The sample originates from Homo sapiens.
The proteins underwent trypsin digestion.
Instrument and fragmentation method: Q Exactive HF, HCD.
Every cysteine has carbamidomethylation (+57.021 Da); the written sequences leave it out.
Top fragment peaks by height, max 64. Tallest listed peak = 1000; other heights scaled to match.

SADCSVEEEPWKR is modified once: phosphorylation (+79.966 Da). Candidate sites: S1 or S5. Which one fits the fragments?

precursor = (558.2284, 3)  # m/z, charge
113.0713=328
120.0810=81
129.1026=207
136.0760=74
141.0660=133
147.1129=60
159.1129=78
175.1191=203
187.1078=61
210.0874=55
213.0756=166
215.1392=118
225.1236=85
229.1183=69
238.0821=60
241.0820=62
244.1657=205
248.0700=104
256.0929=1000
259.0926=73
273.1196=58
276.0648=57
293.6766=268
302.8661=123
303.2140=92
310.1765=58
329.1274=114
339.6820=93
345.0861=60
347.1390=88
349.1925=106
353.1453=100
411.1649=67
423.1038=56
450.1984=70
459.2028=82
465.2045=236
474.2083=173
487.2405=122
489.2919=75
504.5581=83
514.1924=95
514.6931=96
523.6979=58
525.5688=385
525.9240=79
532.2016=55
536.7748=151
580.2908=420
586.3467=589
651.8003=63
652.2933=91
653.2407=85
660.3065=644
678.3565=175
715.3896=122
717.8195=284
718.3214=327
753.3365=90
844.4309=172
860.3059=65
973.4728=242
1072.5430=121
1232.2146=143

The assignment to S1 agrees with y9^2 at 580.2908, y10^2 at 660.3065 and y11^2 at 717.8195, while the assignment to S5 does not. It sits on S1: S[Phospho]ADCSVEEEPWKR.

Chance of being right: 99%
Peak identities: b2-H3PO4 (141.07); int. SV-CO (159.11); y1 (175.12); int. SV (187.11); int. VE (229.12); int. EE-H2O (241.08); int. CS (248.07); b3-H3PO4 (256.09); int. EE (259.09); int. DC (276.06); y4^2 (293.68); y2 (303.21); int. CSV-H2O (329.13); int. CSV (347.14); y5-H2O^2 (349.19); y7^2 (487.24); y3 (489.29); prec-H3PO4^3 (525.57); y8^2 (536.77); y9^2 (580.29); y4 (586.35); y10^2 (660.31); y5 (715.39); y11^2 (717.82); y11^2 13C (718.32); y12^2 (753.34); y6 (844.43); b8-H3PO4 (860.31); y7 (973.47); y8 (1072.54)